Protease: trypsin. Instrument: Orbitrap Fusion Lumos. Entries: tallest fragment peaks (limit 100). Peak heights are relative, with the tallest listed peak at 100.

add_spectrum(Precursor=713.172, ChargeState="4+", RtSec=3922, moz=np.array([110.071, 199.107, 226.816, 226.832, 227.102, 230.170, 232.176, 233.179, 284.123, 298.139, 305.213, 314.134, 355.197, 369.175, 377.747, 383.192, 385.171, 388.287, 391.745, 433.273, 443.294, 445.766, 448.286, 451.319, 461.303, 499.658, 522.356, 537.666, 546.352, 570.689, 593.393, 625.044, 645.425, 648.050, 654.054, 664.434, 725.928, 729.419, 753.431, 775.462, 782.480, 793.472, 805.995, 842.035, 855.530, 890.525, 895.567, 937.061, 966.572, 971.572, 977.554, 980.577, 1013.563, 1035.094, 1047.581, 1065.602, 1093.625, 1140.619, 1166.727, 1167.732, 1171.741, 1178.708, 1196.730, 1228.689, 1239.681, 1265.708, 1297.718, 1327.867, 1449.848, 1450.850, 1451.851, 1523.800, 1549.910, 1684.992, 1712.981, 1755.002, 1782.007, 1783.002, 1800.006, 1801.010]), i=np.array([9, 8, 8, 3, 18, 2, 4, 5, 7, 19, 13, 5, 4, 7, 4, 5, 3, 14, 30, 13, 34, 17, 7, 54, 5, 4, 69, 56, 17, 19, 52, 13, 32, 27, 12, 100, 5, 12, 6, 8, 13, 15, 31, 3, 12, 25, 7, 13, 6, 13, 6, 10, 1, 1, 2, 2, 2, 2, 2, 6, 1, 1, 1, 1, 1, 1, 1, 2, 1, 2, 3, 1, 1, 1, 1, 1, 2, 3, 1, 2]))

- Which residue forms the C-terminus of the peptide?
  Lysine, i.e. K.

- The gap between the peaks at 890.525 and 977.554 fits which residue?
  Observed difference: 87.029. Matching residue: serine (S). Residue mass: 87.032.

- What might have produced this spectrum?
  [TMTpro]-QLVHLK[TMTpro]PADVYSPEAAAK[TMTpro], confident

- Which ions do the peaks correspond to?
  * 451.32 = y1
* 522.36 = y2
* 593.39 = y3
* 664.43 = y4
* 793.47 = y5
* 890.53 = y6
* 445.77 = y6^2
* 977.55 = y7
* 1140.62 = y8
* 1239.68 = y9
* 433.27 = b1
* 546.35 = b2
* 645.43 = b3
* 782.48 = b4
* 391.75 = b4^2
* 895.57 = b5
* 448.29 = b5^2
* 1327.87 = b6
* 443.29 = b6^3
* 806.00 = b9^2
* 537.67 = b9^3
* 855.53 = b10^2
* 570.69 = b10^3
* 937.06 = b11^2
* 625.04 = b11^3
* 980.58 = b12^2
* 654.05 = b12^3
* 1093.63 = b14^2
* 729.42 = b14^3
* 775.46 = y5-H2O
* 971.57 = b12-H2O^2
* 199.11 = internal PE-CO
* 227.10 = internal PE
* 284.12 = internal PAD
* 298.14 = internal PEA
* 314.13 = internal SPE
* 369.18 = internal PEAA
* 383.19 = internal PADV
* 385.17 = internal SPEA
* 110.07 = imm H
* 305.21 = whole tag

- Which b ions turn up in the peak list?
  b1, b2, b3, b4, b5, b6, b9, b10, b11, b12 and b14.